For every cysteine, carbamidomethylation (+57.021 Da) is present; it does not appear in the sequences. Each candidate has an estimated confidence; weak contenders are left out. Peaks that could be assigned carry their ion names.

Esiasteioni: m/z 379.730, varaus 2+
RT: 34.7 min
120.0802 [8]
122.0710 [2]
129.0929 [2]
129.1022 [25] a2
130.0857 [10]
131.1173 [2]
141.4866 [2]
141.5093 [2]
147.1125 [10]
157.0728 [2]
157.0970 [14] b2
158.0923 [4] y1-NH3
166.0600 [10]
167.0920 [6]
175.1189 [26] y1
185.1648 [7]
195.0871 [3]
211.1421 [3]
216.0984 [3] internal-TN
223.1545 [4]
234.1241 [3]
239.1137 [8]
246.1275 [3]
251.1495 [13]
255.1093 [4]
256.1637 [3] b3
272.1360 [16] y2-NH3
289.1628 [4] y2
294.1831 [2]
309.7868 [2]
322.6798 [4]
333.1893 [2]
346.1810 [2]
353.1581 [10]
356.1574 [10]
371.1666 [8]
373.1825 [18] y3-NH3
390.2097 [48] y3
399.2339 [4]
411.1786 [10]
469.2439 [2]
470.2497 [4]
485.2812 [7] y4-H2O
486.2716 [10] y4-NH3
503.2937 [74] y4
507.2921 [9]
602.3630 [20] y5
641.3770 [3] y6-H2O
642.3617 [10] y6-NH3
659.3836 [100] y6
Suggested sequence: VGVITNR (99%)
Chemical formula: C32H59N11O10
Calculated monoisotopic mass: 757.4446 Da
Neutral mass: 757.445 Da

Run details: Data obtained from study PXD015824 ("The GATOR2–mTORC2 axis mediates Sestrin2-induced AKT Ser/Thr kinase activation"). Organism(s): Homo sapiens. Recorded for this sample: strain: HepG2; material: cell lysate; extract: anti-Flag pull-down; time: 24 h after adenovirus. Digestion: trypsin. Instrument: Orbitrap Fusion (fragmentation by HCD).